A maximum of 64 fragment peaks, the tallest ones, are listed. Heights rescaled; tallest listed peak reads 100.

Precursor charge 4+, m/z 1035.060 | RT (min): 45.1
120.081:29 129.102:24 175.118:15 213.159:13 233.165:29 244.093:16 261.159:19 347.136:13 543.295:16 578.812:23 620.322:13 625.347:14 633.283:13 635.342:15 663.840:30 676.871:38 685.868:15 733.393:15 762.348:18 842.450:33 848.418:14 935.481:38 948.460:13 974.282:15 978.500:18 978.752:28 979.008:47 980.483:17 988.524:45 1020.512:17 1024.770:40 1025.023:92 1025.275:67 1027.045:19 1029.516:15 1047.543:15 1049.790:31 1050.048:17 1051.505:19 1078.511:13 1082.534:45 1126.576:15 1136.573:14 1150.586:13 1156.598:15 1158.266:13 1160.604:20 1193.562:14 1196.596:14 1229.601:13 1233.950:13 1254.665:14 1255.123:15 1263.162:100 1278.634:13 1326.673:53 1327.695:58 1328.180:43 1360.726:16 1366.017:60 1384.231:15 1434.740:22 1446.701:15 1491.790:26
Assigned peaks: 1263.16 is y21++, 842.45 is y21+++, 1327.70 is y22++ +E, 1384.23 is y23++ +L, 1434.74 is y24++ +T, 1150.59 is y30+++, 988.52 is b9, 543.30 is b10++ +P, 1156.60 is b11 +A, 578.81 is b11++, 635.34 is b12++ +L, 685.87 is b13++ +T, 129.10 is y1-H2O, 1254.67 is y21-NH3++, 676.87 is b13-H2O++, 1025.02 is b19-NH3++, 1082.53 is b20-NH3++, 120.08 is imm(F)
Peptide call: LLPHLNEGNPALTLEPQLDDDERKLLHSFQLLSDKK, tentative
Neutral mass: 4136.211 Da

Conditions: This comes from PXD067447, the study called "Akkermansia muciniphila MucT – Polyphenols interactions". Species of origin: Akkermansia muciniphila ATCC BAA-835. Conditions of this sample: strain: MucT (ATCC BAA-835); material: cells; medium: basal medium; treatment: vehicle control; time: 12 h. Enzyme used for proteolysis: trypsin. Instrument used: Orbitrap Exploris 480. Fragmentation used: HCD.